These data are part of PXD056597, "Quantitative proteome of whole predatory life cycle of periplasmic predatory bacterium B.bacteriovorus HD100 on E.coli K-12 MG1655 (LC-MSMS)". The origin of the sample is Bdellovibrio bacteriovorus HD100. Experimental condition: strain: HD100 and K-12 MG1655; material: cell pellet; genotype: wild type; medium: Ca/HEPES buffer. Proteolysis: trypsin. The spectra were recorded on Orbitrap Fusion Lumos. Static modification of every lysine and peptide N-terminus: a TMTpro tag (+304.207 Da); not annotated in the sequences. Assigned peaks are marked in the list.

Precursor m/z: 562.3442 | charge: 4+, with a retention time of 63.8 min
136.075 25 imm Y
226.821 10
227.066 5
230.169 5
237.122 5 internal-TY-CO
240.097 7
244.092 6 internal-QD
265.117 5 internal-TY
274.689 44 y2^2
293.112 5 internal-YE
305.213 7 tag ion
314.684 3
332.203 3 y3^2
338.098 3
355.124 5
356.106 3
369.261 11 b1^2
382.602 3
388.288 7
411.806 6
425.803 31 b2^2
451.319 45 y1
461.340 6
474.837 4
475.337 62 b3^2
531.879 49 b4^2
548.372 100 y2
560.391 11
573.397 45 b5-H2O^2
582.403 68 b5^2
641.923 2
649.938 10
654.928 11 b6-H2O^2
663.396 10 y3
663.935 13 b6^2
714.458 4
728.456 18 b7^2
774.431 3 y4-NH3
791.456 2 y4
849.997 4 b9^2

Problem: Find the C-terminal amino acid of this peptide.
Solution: Lysine, written K.

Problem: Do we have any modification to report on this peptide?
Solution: No, there is none to report.

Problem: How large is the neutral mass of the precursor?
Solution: Computed: 2245.348 Da. Method: (m/z − 1.00728) × 4.

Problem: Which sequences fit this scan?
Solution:
- KIVLTYEQDPK (confidence 0.99)